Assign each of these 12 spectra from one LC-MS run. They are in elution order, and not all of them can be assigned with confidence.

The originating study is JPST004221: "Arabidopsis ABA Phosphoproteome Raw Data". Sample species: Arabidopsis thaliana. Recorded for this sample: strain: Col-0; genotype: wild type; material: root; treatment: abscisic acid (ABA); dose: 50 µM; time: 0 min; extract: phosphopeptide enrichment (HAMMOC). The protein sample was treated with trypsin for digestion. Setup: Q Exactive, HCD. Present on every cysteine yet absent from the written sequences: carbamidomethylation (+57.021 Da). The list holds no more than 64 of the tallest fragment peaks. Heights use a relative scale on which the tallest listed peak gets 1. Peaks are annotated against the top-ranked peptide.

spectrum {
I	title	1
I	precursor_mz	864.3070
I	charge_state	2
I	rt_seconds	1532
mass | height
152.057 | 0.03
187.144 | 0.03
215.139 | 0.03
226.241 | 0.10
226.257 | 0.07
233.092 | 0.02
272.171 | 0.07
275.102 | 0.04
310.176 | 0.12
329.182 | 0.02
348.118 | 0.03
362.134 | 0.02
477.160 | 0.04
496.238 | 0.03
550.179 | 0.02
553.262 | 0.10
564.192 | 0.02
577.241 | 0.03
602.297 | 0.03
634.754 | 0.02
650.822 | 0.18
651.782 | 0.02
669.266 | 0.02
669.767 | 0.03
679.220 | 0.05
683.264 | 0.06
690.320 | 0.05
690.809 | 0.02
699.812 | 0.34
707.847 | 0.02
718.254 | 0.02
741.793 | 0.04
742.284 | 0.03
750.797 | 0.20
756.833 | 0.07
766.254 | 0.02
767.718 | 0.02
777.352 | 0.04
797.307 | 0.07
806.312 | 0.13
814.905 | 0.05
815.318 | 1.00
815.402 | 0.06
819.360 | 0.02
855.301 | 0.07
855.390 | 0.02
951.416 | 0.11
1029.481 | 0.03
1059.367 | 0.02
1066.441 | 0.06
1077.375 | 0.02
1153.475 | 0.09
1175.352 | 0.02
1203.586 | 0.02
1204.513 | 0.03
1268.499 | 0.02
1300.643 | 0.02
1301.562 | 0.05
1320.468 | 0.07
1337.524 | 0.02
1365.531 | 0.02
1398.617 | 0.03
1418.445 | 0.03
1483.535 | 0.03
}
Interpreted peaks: y2 (310.176) | y4 (496.238) | y5 (553.262) | y6 (690.320) | y7 (777.352) | y9 (951.416) | y10 (1066.441) | y11 (1153.475) | y11^2 (577.241) | y12 (1268.499) | y12^2 (634.754) | y13^2 (718.254) | b10 (1175.352) | b13 (1418.445) | y13-98 (1337.524) | y13-98^2 (669.266) | y14-98^2 (750.797) | b2-18 (275.102) | b3-98 (362.134) | b4-98 (477.160) | b5-98 (564.192) | b6-98 (679.220) | b7-98 (766.254) | b10-98 (1077.375) | b13-98 (1320.468) | b14-98 (1483.535) | precursor-98^2 (815.318) | precursor-18^2 (855.301) | y13-98^2 13C (669.767)
Hits:
1. (+42.01)-SYS(+79.97)DSDSSSHGGEYK (98%)

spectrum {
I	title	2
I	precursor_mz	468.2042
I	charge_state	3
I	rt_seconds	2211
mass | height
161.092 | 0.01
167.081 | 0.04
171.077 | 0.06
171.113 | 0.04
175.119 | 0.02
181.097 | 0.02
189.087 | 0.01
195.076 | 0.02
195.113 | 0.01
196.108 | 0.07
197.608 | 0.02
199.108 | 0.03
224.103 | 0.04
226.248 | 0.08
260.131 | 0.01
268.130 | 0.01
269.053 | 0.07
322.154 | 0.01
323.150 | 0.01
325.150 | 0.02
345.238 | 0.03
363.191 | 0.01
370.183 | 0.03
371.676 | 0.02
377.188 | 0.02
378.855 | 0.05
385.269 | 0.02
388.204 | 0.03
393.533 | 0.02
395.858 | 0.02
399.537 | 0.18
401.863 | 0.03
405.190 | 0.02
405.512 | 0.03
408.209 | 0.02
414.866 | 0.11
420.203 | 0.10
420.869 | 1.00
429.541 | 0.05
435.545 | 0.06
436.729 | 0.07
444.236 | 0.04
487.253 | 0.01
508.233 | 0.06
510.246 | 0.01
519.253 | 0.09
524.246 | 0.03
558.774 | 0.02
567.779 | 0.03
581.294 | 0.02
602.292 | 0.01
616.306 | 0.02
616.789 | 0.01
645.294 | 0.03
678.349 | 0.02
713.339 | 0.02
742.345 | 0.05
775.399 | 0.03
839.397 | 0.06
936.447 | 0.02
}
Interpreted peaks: y1 (175.119) | y2 (322.154) | y3 (508.233) | y4 (645.294) | y4^2 (323.150) | y5 (742.345) | y5^2 (371.676) | y6 (839.397) | y6^2 (420.203) | y7 (936.447) | y8^2 (519.253) | y9^2 (567.779) | y9^3 (378.855) | b2 (269.053) | y3-64 (444.236) | y4-64 (581.294) | y5-64 (678.349) | y6-64 (775.399) | y6-64^2 (388.204) | y8-64^2 (487.253) | y8-18^2 (510.246) | y9-18^2 (558.774) | y10-98^2 (602.292) | b2-98 (171.077) | b3-98 (268.130) | precursor-98^3 (435.545)
Hits:
1. TS(+79.97)PTPPPHWM(+15.99)R (90%)
2. TSPT(+79.97)PPPHWM(+15.99)R (5%)
Positional isomers that this scan does not fully resolve.

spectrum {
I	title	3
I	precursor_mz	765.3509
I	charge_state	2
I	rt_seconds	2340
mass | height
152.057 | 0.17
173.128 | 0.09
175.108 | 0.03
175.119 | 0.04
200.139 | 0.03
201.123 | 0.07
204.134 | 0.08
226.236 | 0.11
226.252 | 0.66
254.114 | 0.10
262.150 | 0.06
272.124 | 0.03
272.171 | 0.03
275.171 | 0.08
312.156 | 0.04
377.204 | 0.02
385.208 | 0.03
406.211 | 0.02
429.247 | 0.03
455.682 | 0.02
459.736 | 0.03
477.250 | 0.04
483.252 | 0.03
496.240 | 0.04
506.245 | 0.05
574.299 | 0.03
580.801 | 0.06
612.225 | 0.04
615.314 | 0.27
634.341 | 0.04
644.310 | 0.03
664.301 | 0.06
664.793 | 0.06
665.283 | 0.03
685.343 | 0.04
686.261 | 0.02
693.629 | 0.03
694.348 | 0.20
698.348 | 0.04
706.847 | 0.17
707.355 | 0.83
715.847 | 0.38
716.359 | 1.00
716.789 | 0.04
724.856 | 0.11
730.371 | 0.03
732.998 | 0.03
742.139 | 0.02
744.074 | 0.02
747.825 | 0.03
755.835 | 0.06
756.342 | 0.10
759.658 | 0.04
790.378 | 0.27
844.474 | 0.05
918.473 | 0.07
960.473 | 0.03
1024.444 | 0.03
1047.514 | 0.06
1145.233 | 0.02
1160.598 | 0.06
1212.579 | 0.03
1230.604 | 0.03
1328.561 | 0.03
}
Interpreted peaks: y2 (204.134) | y3 (275.171) | y4 (406.211) | y5 (477.250) | y8 (790.378) | y9 (918.473) | y9^2 (459.736) | y10 (1047.514) | y11 (1160.598) | y11^2 (580.801) | y12^2 (664.301) | b5 (612.225) | y12-98^2 (615.314) | b3-98 (272.124) | b4-98 (385.208) | a2 (175.108) | precursor-98^2 (716.359) | precursor-18^2 (756.342)
Hits:
1. TTS(+79.97)LEKPSEAMAGK (95%)

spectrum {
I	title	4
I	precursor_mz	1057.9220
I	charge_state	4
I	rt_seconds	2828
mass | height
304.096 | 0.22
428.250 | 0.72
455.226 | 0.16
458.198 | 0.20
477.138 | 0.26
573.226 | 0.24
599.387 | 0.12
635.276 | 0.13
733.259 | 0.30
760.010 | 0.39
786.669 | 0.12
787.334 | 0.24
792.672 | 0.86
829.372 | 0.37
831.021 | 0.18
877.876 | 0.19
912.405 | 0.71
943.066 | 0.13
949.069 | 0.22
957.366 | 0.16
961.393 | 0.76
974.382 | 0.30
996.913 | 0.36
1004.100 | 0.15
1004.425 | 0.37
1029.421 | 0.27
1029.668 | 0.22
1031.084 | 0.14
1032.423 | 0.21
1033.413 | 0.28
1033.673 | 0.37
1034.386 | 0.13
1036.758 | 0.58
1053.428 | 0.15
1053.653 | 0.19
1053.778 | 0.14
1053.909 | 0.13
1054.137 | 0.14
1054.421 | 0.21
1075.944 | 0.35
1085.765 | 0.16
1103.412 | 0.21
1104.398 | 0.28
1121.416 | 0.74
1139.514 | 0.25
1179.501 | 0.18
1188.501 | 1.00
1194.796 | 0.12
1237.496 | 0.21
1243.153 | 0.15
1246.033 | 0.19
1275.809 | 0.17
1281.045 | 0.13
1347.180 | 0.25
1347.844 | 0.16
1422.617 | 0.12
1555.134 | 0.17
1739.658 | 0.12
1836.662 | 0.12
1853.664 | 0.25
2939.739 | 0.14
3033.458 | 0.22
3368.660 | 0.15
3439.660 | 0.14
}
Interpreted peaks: y4 (428.250) | y15^2 (829.372) | y17^2 (961.393) | y18^2 (996.913) | y19^2 (1032.423) | y20^2 (1075.944) | y22^2 (1188.501) | y22^3 (792.672) | y24^2 (1281.045) | y29^3 (1036.758) | y30^3 (1085.765) | b4 (458.198) | b5 (573.226) | b9 (974.382) | b10 (1121.416) | b17 (1853.664) | y17-98^2 (912.405) | y22-98^2 (1139.514) | y22-18^2 (1179.501) | b10-18 (1103.412) | b10-17 (1104.398) | precursor-17^4 (1053.653) | internal-PQSAA (455.226) | internal-PS(+79.97)PD (477.138) | precursor-17^4 13C (1053.909)
Hits:
1. SQNQDSGQEM(+15.99)PS(+79.97)PDAANPQSAAPS(+79.97)PTDGDREDQSEPPSK (80%)
2. SQNQDSGQEM(+15.99)PS(+79.97)PDAANPQSAAPSPTDGDREDQS(+79.97)EPPSK (10%)
Positional isomers that this scan does not fully resolve.

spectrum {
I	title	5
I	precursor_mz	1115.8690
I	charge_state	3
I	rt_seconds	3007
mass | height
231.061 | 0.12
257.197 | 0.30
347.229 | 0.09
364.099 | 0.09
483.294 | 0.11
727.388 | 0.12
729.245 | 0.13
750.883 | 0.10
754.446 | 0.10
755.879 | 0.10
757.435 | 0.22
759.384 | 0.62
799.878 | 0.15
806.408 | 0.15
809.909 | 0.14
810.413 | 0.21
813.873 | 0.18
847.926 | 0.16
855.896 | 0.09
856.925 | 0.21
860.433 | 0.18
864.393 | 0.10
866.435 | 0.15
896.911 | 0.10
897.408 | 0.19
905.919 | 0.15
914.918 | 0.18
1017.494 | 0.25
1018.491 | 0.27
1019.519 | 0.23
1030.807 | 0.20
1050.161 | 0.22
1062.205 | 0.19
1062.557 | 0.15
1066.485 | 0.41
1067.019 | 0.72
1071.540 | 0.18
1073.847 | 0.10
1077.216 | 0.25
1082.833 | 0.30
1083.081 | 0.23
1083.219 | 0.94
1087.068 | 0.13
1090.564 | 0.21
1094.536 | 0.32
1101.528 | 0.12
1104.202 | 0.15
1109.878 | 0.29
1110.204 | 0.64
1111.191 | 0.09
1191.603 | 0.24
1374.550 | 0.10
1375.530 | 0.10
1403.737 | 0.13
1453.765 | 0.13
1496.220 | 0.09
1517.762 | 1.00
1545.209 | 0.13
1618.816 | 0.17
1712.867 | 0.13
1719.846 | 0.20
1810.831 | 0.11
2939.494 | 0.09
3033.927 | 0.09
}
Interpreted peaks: y3 (347.229) | y9 (1019.519) | y10 (1090.564) | y11 (1191.603) | y14 (1517.762) | y14^2 (759.384) | y15 (1618.816) | y15^2 (809.909) | y16 (1719.846) | y16^2 (860.433) | y30^2 (1545.209) | b2 (257.197) | b4 (483.294) | b7 (754.446) | b16^2 (813.873) | b17^2 (864.393) | b18^2 (914.918) | y14-64 (1453.765) | y14-64^2 (727.388) | y30-98^2 (1496.220) | b18-18 (1810.831) | b18-18^2 (905.919) | precursor-64^3 (1094.536) | y15^2 13C (810.413)
Hits:
1. KKPEASLS(+79.97)SSSSSGNVTTPTQTASTSHLM(+15.99)TVK (20%)
2. KKPEASLSS(+79.97)SSSSGNVTTPTQTASTSHLM(+15.99)TVK (15%)
3. KKPEASLSSS(+79.97)SSSGNVTTPTQTASTSHLM(+15.99)TVK (15%)
4. KKPEASLSSSS(+79.97)SSGNVTTPTQTASTSHLM(+15.99)TVK (15%)
5. none of these (35%)
Positional isomers that this scan does not fully resolve.

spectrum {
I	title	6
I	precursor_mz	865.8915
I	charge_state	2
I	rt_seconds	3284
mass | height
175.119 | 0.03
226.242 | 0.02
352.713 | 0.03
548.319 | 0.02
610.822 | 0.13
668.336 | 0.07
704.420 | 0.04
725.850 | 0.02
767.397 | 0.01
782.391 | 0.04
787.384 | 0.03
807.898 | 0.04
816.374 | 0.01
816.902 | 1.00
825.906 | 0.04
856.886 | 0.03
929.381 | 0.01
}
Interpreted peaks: y1 (175.119) | y4 (548.319) | y5 (704.420) | y11^2 (610.822) | y12^2 (668.336) | y13^2 (725.850) | y14^2 (782.391) | b10-98 (929.381) | precursor-98^2 (816.902) | precursor-18^2 (856.886)
Hits:
1. S(+79.97)LDDGGSTVDRPYLR (99%)

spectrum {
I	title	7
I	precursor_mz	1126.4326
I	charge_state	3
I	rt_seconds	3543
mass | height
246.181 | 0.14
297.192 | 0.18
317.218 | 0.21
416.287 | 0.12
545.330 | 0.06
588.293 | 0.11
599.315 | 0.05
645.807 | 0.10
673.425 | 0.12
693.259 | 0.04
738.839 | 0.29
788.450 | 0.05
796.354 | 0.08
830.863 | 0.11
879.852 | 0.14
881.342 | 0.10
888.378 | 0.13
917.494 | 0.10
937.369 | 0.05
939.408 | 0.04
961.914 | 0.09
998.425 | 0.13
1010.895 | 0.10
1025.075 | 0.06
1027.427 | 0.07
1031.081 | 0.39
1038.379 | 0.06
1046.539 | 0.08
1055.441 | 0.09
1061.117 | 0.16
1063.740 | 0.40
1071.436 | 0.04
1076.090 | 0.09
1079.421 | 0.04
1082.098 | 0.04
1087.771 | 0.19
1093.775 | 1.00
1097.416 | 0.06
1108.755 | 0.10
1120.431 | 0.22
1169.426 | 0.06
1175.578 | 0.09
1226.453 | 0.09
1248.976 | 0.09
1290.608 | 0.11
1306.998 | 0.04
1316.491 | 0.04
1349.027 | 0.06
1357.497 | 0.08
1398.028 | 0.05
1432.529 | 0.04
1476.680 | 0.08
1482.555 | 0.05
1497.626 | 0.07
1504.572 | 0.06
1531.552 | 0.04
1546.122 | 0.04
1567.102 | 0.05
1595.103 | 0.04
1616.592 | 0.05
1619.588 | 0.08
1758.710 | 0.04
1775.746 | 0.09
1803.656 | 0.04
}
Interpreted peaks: y2 (246.181) | y3 (317.218) | y4 (416.287) | y5 (545.330) | y6 (673.425) | y7 (788.450) | y8 (917.494) | y9 (1046.539) | y10 (1175.578) | y10^2 (588.293) | y11 (1290.608) | y11^2 (645.807) | y13 (1476.680) | y13^2 (738.839) | y14^2 (796.354) | y15 (1758.710) | y15^2 (879.852) | y16^2 (937.369) | y17^2 (1010.895) | y21^2 (1248.976) | y27^2 (1595.103) | y27^3 (1063.740) | b6 (599.315) | b8 (881.342) | b10 (1097.416) | b11 (1226.453) | b12 (1357.497) | b13 (1504.572) | b14 (1619.588) | y15-98^2 (830.863) | y16-98 (1775.746) | y16-98^2 (888.378) | y17-98^2 (961.914) | y18-98^2 (1027.427) | y24-98^2 (1398.028) | y27-98^2 (1546.122) | b16-98 (1803.656) | b25-98^2 (1432.529) | b28-98^2 (1567.102) | precursor-98^3 (1093.775) | precursor-18^3 (1120.431) | internal-PAK (297.192) | internal-PAKNS(+79.97)D (693.259)
Hits:
1. STPAKNS(+79.97)DSEEMFDS(+79.97)DGEDEEEDKEVAVK (98%)

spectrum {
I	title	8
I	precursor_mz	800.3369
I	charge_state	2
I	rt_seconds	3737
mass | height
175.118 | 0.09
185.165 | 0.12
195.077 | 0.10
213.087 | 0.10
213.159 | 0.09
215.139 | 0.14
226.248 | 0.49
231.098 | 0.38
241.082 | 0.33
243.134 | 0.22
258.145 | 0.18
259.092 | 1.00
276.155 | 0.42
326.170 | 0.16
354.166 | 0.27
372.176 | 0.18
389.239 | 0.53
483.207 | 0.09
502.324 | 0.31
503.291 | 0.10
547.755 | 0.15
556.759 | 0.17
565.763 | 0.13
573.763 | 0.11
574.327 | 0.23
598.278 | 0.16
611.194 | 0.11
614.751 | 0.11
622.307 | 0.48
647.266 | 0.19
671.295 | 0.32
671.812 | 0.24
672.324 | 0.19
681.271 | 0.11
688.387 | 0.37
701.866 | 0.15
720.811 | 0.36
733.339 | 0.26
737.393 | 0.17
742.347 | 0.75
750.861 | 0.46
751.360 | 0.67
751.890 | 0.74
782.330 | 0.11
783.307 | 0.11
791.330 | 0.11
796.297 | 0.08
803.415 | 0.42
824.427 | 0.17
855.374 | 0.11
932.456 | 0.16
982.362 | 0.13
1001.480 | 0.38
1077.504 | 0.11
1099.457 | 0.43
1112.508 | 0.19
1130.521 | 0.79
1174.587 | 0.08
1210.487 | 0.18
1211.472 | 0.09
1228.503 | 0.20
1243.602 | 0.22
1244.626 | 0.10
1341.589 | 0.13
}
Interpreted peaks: y2 (276.155) | y3 (389.239) | y4 (502.324) | y6 (688.387) | y7 (803.415) | y8 (932.456) | y9 (1099.457) | y10 (1228.503) | y10^2 (614.751) | y11 (1341.589) | y11^2 (671.295) | b2 (259.092) | b3 (372.176) | y2-18 (258.145) | y9-98 (1001.480) | y10-98 (1130.521) | y10-18 (1210.487) | y10-17 (1211.472) | y10-98^2 (565.763) | y11-98 (1243.602) | y11-98^2 (622.307) | b2-18 (241.082) | b3-18 (354.166) | b4-18 (483.207) | a2 (231.098) | precursor-18^2 (791.330) | internal-EI-28 (215.139) | internal-EI (243.134)
Hits:
1. EEIES(+79.97)EDGEILEK (99%)

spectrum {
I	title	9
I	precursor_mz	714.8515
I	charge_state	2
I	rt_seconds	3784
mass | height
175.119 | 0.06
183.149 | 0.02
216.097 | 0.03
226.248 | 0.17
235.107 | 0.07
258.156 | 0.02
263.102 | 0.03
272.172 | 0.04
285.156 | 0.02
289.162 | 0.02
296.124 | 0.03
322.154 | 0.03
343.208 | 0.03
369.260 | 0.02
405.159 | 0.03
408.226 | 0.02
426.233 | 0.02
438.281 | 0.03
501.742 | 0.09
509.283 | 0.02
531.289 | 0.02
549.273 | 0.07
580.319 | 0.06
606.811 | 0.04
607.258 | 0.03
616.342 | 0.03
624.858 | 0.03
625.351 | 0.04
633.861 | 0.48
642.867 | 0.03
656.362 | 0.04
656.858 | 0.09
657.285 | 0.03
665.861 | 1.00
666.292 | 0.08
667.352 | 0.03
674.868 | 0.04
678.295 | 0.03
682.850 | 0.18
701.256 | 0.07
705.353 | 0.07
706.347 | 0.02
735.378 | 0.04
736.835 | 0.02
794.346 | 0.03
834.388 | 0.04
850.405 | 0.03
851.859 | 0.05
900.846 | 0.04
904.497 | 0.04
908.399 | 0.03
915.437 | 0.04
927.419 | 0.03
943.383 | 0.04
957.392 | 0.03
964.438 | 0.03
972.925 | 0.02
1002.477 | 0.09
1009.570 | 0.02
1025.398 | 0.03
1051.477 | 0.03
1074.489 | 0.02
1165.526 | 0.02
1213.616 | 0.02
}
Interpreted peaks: y1 (175.119) | y2 (322.154) | b3 (369.260) | y2-64 (258.156) | b4-98 (438.281) | b9-98 (1009.570) | precursor-98^2 (665.861) | precursor-64^2 (682.850) | precursor-17^2 (706.347)
Hits:
1. RVIS(+79.97)TLVEEM(+15.99)R (75%)
2. RVIST(+79.97)LVEEM(+15.99)R (10%)
Positional isomers that this scan does not fully resolve.

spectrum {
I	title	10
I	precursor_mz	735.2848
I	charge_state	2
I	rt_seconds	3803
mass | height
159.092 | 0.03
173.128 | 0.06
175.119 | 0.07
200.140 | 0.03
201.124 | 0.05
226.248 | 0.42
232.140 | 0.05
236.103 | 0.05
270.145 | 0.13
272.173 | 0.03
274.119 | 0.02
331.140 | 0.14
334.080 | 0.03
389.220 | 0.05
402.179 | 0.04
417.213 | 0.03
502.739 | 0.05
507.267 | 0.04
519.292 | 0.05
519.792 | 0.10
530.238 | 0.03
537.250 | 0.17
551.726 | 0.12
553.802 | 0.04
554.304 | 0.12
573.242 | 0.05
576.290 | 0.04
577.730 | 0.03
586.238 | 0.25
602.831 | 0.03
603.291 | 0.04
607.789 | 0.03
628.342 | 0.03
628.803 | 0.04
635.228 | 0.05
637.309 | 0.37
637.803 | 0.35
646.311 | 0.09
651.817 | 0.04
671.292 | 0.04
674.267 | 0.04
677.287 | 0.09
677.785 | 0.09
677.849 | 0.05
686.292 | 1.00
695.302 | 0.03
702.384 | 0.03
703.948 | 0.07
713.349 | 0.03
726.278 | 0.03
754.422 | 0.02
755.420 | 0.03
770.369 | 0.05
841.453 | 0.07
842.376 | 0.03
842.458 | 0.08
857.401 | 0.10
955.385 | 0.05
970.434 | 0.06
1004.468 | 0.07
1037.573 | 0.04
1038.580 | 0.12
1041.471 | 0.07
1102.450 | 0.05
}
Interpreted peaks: y1 (175.119) | y2 (232.140) | y4 (507.267) | y5 (674.267) | y8 (955.385) | y9 (1102.450) | y9^2 (551.726) | y10^2 (635.228) | b2 (201.124) | y5-98 (576.290) | y6-98 (713.349) | y7-98 (770.369) | y8-98 (857.401) | y9-98 (1004.468) | y9-98^2 (502.739) | y10-98^2 (586.238) | b3-98 (270.145) | b4-98 (417.213) | a2 (173.128) | precursor-98^2 (686.292) | precursor-18^2 (726.278)
Hits:
1. SLS(+79.97)FSGHS(+79.97)FQGR (99%)

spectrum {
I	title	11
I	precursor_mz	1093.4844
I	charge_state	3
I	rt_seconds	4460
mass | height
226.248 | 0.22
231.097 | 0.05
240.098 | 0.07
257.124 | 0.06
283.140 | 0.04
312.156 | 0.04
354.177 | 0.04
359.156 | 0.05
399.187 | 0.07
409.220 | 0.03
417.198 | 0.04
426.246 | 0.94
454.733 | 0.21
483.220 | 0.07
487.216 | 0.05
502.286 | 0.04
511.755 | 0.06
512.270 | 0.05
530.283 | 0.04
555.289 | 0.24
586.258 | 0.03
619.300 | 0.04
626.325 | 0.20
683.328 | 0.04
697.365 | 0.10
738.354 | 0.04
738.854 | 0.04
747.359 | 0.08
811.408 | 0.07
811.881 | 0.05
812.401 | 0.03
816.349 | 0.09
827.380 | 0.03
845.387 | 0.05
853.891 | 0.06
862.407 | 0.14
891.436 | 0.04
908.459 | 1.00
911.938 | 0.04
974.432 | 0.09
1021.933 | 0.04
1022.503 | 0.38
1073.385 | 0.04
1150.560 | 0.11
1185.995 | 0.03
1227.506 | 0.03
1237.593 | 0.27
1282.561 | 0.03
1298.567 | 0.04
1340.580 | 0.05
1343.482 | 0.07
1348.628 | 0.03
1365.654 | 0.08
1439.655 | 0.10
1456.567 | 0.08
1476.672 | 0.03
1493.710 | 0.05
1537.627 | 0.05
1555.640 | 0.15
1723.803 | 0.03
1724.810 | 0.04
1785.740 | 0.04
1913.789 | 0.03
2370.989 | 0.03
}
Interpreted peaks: y4 (426.246) | y5 (555.289) | y6 (626.325) | y7 (697.365) | y8 (811.408) | y9 (908.459) | y9^2 (454.733) | y10 (1022.503) | y10^2 (511.755) | y11 (1150.560) | y12 (1237.593) | y12^2 (619.300) | y13 (1365.654) | y13^2 (683.328) | y14 (1493.710) | y14^2 (747.359) | y15^2 (811.881) | y16 (1723.803) | y16^2 (862.407) | y17^2 (911.938) | b4 (417.198) | b5 (530.283) | b8 (845.387) | b9 (974.432) | b12 (1343.482) | b13 (1456.567) | b14 (1555.640) | b16 (1785.740) | b17 (1913.789) | b21 (2370.989) | y4-17 (409.220) | y9-17 (891.436) | y13-17 (1348.628) | y14-17 (1476.672) | y14-18^2 (738.354) | y16-17^2 (853.891) | b3-18 (312.156) | b4-18 (399.187) | b5-18 (512.270) | b8-18 (827.380) | b14-18 (1537.627) | a5 (502.286) | internal-TE (231.097) | internal-QQ (257.124) | internal-PNA (283.140) | internal-PNAA (354.177) | internal-TEQ (359.156) | internal-PNAAE (483.220) | internal-TEQQ (487.216) | y14-18^2 13C (738.854) | y16 13C (1724.810)
Hits:
1. ISESLGEEES(+79.97)SDLVTEQQSQNPNAAEPGPR (55%)
2. ISESLGEEESS(+79.97)DLVTEQQSQNPNAAEPGPR (45%)
Positional isomers that this scan does not fully resolve.

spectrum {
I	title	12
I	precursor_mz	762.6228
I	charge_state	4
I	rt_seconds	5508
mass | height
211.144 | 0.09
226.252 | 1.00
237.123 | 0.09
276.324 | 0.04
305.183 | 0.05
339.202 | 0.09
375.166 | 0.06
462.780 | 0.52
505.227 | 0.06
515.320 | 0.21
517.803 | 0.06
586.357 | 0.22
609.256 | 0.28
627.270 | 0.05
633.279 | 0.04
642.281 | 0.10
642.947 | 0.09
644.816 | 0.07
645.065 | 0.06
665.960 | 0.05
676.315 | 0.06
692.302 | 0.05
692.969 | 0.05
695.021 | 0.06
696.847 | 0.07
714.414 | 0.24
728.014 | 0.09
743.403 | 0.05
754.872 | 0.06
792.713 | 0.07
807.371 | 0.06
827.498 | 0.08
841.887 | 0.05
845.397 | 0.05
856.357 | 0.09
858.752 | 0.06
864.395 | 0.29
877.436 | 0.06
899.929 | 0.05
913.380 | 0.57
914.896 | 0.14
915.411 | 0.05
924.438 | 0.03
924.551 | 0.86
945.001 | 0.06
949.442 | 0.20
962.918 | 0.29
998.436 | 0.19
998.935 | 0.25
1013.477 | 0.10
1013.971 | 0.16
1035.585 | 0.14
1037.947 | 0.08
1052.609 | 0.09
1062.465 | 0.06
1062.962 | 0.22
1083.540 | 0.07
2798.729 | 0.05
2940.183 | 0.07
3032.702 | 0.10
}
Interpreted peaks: y3 (305.183) | y5 (515.320) | y6 (586.357) | y7 (714.414) | y8 (827.498) | y9 (924.551) | y9^2 (462.780) | y10 (1052.609) | y22^3 (858.752) | b14^2 (856.357) | b15^2 (913.380) | b15^3 (609.256) | b16^2 (962.918) | b16^3 (642.281) | b17^2 (998.436) | b17^3 (665.960) | b18^2 (1062.465) | y10-17 (1035.585) | y10-18^2 (517.803) | b14-98^2 (807.371) | b15-98^2 (864.395) | b17-98^2 (949.442) | b18-98^2 (1013.477) | internal-PL (211.144) | internal-QPL (339.202) | internal-PYN (375.166) | b17^2 13C (998.935) | b18-98^2 13C (1013.971)
Hits:
1. VASDTYREPHQS(+79.97)PYNVAQPLQAPIGTK (75%)
2. VAS(+79.97)DTYREPHQSPYNVAQPLQAPIGTK (10%)
3. none of these (15%)
Positional isomers that this scan does not fully resolve.